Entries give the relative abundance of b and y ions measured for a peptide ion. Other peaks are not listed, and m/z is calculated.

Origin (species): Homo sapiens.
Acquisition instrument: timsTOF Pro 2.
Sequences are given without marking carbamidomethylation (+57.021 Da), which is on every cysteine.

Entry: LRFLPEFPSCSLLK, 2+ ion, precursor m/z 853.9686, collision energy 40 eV
260.20,"707" = y2;
373.28,"605" = y3;
460.31,"897" = y4;
530.34,"999" = b4;
627.40,"372" = b5;
707.38,"547" = y6;
756.44,"613" = b6;
804.43,"787" = y7;
903.51,"532" = b7;
951.50,"467" = y8;
1080.54,"554" = y9;
1087.59,"153" = b9;
1177.59,"423" = y10;
1334.66,"853" = b11;
1560.82,"416" = b13

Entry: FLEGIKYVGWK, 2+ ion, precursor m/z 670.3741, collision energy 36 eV
261.16,"630" = b2;
390.20,"342" = b3;
390.21,"518" = y3;
688.40,"764" = b6;
851.47,"999" = b7;
950.53,"48" = b8;
950.55,"417" = y8;
1079.59,"481" = y9

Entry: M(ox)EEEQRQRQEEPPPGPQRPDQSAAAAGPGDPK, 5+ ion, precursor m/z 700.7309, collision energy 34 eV
513.27,"953" = y5;
570.29,"477" = y6;
641.33,"174" = y7;
745.32,"999" = b11^2;
783.39,"852" = y16^2;
783.40,"742" = y9;
793.85,"935" = b12^2;
908.95,"660" = y19^2

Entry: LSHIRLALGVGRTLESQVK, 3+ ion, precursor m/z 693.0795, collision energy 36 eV
246.18,"65" = y2;
396.25,"656" = b7^2;
451.27,"502" = b4;
461.27,"969" = y4;
530.83,"591" = b10^2;
590.31,"497" = y5;
637.40,"674" = b12^2;
679.39,"910" = y13^2;
703.40,"313" = y6;
791.49,"331" = b7;
804.45,"284" = y7;
808.98,"579" = b15^2;
852.50,"615" = b16^2;
916.53,"963" = b17^2;
966.06,"999" = b18^2;
982.57,"538" = y18^2;
1017.57,"319" = y9;
1286.74,"154" = y12

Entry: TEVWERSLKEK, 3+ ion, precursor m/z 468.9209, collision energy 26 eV
276.16,"670" = y2;
380.74,"751" = y6^2;
404.25,"691" = y3;
445.26,"999" = y7^2;
538.30,"798" = y8^2;
587.83,"490" = y9^2;
604.37,"389" = y5;
652.35,"932" = y10^2;
760.47,"409" = y6;
889.51,"530" = y7;
1001.51,"60" = b8

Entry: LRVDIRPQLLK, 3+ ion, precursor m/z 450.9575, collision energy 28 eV
260.20,"90" = y2;
270.19,"161" = b2;
369.26,"58" = b3;
373.28,"113" = y3;
377.24,"133" = b6^2;
377.75,"160" = y6^2;
425.77,"137" = b7^2;
434.29,"678" = y7^2;
484.29,"999" = b4;
489.80,"640" = b8^2;
491.81,"69" = y8^2;
501.34,"48" = y4;
541.34,"98" = y9^2;
546.34,"522" = b9^2;
597.37,"100" = b5;
598.39,"350" = y5;
602.88,"234" = b10^2;
619.39,"26" = y10^2;
753.47,"132" = b6;
754.49,"46" = y6;
850.53,"42" = b7;
978.58,"58" = b8;
982.60,"29" = y8;
1081.67,"39" = y9;
1091.67,"27" = b9

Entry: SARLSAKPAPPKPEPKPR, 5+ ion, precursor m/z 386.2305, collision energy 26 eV
272.17,"471" = y2;
315.18,"476" = b3;
362.21,"110" = y6^2;
400.27,"607" = y3;
406.24,"47" = b8^2;
428.26,"622" = b4;
441.76,"455" = b9^2;
490.29,"732" = b10^2;
497.32,"999" = y4;
515.29,"350" = b5;
523.31,"633" = y9^2;
586.33,"680" = b6;
626.36,"450" = y5;
714.43,"424" = b7;
723.41,"628" = y6;
811.48,"178" = b8;
851.51,"486" = y7;
948.56,"445" = y8

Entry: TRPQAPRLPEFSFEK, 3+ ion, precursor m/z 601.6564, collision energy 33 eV
258.16,"528" = b2;
276.16,"947" = y2;
404.23,"844" = b7^2;
423.22,"470" = y3;
460.77,"567" = b8^2;
483.27,"722" = b4;
509.30,"999" = b9^2;
510.26,"561" = y4;
554.30,"735" = b5;
573.82,"412" = b10^2;
647.36,"935" = b11^2;
657.32,"271" = y5;
690.87,"812" = b12^2;
764.41,"58" = b13^2;
773.41,"625" = y13^2;
828.93,"774" = b14^2;
851.46,"419" = y14^2;
883.42,"387" = y7;
996.50,"644" = y8